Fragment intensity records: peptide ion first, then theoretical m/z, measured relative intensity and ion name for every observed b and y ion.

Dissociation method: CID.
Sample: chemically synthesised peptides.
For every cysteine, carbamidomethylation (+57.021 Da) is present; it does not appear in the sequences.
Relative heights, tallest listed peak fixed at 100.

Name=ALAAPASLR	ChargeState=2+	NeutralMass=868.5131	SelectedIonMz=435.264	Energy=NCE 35
175.119	1 y1
185.128	26 b2
256.166	28 b3
272.166	9 y5++
288.203	1 y2
307.685	2 y6++
327.203	48 b4
343.203	4 y7++
375.235	1 y3
399.745	3 y8++
424.255	1 b5
446.272	1 y4
495.293	1 b6
543.325	100 y5
582.325	1 b7
614.362	18 y6
685.399	70 y7
695.409	1 b8
798.483	1 y8

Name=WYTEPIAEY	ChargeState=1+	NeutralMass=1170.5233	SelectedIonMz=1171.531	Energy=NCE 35
350.150	1 b2
382.161	2 y3
451.198	2 b3
495.245	1 y4
580.240	5 b4
592.298	100 y5
677.293	1 b5
721.340	7 y6
790.377	15 b6
822.388	8 y7
861.414	31 b7
985.451	1 y8
990.457	66 b8

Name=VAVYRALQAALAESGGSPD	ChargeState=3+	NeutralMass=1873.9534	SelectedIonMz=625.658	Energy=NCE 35
231.098	27 y2
270.181	1 b3
295.176	1 b5++
318.130	2 y3
375.151	2 y4
387.237	1 b7++
432.173	8 y5
433.245	3 b4
451.266	2 b8++
486.785	7 b9++
519.205	9 y6
522.303	28 b10++
578.846	46 b11++
589.346	3 b5
614.364	43 b12++
648.247	13 y7
660.383	3 b6
678.885	28 b13++
719.284	18 y8
722.401	28 b14++
750.912	5 b15++
773.467	5 b7
779.423	7 b16++
803.397	3 y16++
822.939	100 b17++
832.368	15 y9
852.931	3 y17++
871.465	7 b18++
888.450	4 y18++
901.525	3 b8
903.405	2 y10
972.562	1 b9
974.443	1 y11
1043.600	4 b10
1102.501	1 y12
1156.684	2 b11
1215.585	1 y13
1227.721	1 b12
1286.622	1 y14
1356.763	1 b13
1500.817	1 b15

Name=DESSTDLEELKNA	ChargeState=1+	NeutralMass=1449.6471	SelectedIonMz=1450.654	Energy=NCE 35
419.141	1 b4
445.277	6 y4
520.189	2 b5
574.320	14 y5
635.216	4 b6
703.362	22 y6
748.300	14 b7
816.446	47 y7
877.342	23 b8
931.473	13 y8
1006.385	57 b9
1032.521	9 y9
1119.469	83 b10
1119.553	83 y10
1206.585	38 y11
1247.564	11 b11
1335.627	67 y12
1361.607	100 b12

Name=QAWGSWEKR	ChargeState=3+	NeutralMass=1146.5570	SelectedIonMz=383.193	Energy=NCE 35
152.111	5 y2++
175.119	4 y1
200.103	4 b2
216.632	1 y3++
303.214	21 y2
309.672	32 y4++
353.188	29 y5++
381.698	5 y6++
386.182	1 b3
432.257	9 y3
443.204	2 b4
474.738	100 y7++
487.230	1 b8++
510.257	8 y8++
530.236	1 b5
618.336	6 y4
716.315	1 b6
762.389	1 y6
845.358	1 b7

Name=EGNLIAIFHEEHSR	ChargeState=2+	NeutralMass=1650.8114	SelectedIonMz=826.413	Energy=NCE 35
262.151	2 y2
301.114	5 b3
399.210	9 y3
414.198	5 b4
471.215	1 y7++
498.269	1 b9++
527.282	6 b5
527.757	6 y8++
528.253	12 y4
562.790	1 b10++
563.275	14 y9++
598.320	11 b6
619.817	10 y10++
627.312	1 b11++
657.295	19 y5
676.359	8 y11++
695.841	2 b12++
711.404	10 b7
733.381	5 y12++
739.357	1 b13++
761.892	13 y13++
794.354	49 y6
858.472	3 b8
941.422	97 y7
995.531	10 b9
1054.506	48 y8
1124.573	9 b10
1125.544	100 y9
1238.628	22 y10
1253.616	8 b11
1351.712	1 y11
1390.675	5 b12
1477.707	3 b13

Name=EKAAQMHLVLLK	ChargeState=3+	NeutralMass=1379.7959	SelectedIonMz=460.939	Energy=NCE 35
147.113	1 y1
165.095	1 b3++
187.144	1 y3++
200.613	1 b4++
258.145	1 b2
260.197	1 y2
264.642	1 b5++
293.220	1 y5++
329.182	1 b3
330.163	1 b6++
361.750	1 y6++
373.281	1 y3
400.219	1 b4
427.270	1 y7++
455.234	100 b8++
472.349	1 y4
491.299	1 y8++
504.768	1 b9++
526.818	2 y9++
528.278	1 b5
561.310	1 b10++
562.336	9 y10++
585.433	2 y5
617.852	2 b11++
659.318	1 b6
722.492	1 y6
796.377	1 b7
853.533	1 y7
909.461	1 b8
981.591	1 y8
1008.530	1 b9
1052.629	1 y9
1121.614	1 b10

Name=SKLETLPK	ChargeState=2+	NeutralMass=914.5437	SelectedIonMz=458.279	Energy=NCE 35
147.113	2 y1
216.134	23 b2
244.166	23 y2
280.158	1 b5++
294.174	2 y5++
329.218	8 b3
336.700	1 b6++
350.716	1 y6++
357.250	3 y3
385.226	1 b7++
414.763	10 y7++
458.261	1 b4
458.297	1 y4
559.309	2 b5
587.340	26 y5
672.393	15 b6
700.424	100 y6
769.445	3 b7
828.519	1 y7

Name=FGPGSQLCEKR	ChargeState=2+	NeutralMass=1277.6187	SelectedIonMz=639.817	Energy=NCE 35
205.097	1 b2
302.150	1 b3
303.214	11 y2
353.189	1 y5++
359.171	1 b4
417.219	1 y6++
432.257	3 y3
446.203	1 b5
460.735	2 y7++
489.245	2 y8++
537.772	100 y9++
552.761	1 b10++
566.282	29 y10++
574.262	1 b6
592.287	10 y4
687.346	2 b7
705.371	10 y5
833.430	8 y6
847.377	1 b8
920.462	6 y7
976.419	7 b9
977.483	8 y8
1074.536	3 y9
1104.514	4 b10
1131.557	1 y10